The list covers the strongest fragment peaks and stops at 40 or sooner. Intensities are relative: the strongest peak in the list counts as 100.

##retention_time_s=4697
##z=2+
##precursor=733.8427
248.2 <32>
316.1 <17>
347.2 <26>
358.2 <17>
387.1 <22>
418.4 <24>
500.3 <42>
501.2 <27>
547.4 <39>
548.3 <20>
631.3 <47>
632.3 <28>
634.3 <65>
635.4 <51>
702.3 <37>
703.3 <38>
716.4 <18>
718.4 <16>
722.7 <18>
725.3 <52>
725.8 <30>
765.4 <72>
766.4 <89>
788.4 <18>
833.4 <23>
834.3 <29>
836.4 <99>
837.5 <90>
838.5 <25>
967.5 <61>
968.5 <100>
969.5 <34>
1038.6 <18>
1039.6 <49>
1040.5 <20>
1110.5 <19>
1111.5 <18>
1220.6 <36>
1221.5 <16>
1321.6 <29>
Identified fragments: 248.2 y2 +TK; 347.2 y3 +V; 418.4 y4 +A; 547.4 y5 +E; 634.3 y6 +S; 765.4 y7 +M; 836.4 y8 +A; 967.5 y9 +M; 1038.6 y10 +A; 358.2 b3 +LDE; 500.3 b5 +AA; 631.3 b6 +M; 702.3 b7 +A; 833.4 b8 +M; 725.3 prec-H2O²⁺; 725.8 prec-NH3²⁺
Peptide matches: {"LDEAAMAMSEAVTK": 0.99}
Calculated monoisotopic mass: 1465.6793 Da | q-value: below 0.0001 | Taxon: Prymnesium parvum

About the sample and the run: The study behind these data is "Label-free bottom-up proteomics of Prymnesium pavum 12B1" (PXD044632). organism=Prymnesium parvum. Sample conditions: strain: 12B1; material: lyophilized cell pellet; extract: tryptic peptides (urea/SDS lysate). The proteins had been digested by trypsin. MS instrument: Orbitrap Fusion | fragmentation: CID. Low-resolution MS/MS; allow 0.5 m/z on fragment masses.